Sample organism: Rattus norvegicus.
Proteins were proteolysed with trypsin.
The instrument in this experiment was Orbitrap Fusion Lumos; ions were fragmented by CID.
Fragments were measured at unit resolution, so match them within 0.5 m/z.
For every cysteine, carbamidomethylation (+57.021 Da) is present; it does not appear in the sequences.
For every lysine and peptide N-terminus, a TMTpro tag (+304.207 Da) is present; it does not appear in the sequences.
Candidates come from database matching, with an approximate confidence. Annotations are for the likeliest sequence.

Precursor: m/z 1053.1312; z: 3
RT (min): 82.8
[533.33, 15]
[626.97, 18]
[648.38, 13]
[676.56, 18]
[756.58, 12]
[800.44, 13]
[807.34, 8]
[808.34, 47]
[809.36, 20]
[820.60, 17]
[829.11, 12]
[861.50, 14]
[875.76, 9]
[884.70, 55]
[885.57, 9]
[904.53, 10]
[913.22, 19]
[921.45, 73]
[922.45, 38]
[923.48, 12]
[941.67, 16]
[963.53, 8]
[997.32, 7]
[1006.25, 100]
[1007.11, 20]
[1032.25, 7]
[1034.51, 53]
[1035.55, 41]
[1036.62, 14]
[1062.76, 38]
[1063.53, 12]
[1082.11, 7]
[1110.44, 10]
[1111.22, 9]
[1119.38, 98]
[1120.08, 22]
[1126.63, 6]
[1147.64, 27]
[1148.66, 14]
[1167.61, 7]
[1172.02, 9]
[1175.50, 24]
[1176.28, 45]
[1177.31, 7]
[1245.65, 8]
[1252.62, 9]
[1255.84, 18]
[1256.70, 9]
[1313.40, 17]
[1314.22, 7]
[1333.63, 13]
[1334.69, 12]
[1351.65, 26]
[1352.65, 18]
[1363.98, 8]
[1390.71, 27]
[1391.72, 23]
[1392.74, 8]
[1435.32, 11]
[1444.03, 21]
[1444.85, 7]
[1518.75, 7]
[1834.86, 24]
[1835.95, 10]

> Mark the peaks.
* 533.33 = y(4)
* 626.97 = b(7)^2
* 648.38 = y(5)
* 676.56 = b(8)^2
* 756.58 = b(9)^2
* 800.44 = b(4)
* 808.34 = y(6)
* 809.36 = y(6) 13C
* 820.60 = b(10)^2
* 884.70 = b(11)^2
* 913.22 = b(12)^2
* 921.45 = y(7)
* 922.45 = y(7) 13C
* 941.67 = b(13)^2
* 963.53 = b(5)
* 1006.25 = b(14)^2
* 1034.51 = y(8)
* 1035.55 = y(8) 13C
* 1062.76 = b(15)^2
* 1119.38 = b(16)^2
* 1147.64 = y(9)
* 1148.66 = y(9) 13C
* 1175.50 = b(17)^2
* 1252.62 = b(7)
* 1255.84 = b(18)^2
* 1313.40 = b(19)^2
* 1333.63 = y(11)
* 1334.69 = y(11) 13C
* 1351.65 = b(8)
* 1352.65 = b(8) 13C
* 1363.98 = b(20)^2
* 1390.71 = y(12)
* 1391.72 = y(12) 13C
* 1444.03 = b(21)^2
* 1518.75 = y(13)

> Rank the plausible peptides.
DHQDYCEVCQQGGEIILCDTCPR
Confidence: 99%

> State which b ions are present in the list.
b4, b5, b7, b8, b9, b10, b11, b12, b13, b14, b15, b16, b17, b18, b19, b20 and b21.

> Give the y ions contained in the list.
y4, y5, y6, y7, y8, y9, y11, y12 and y13.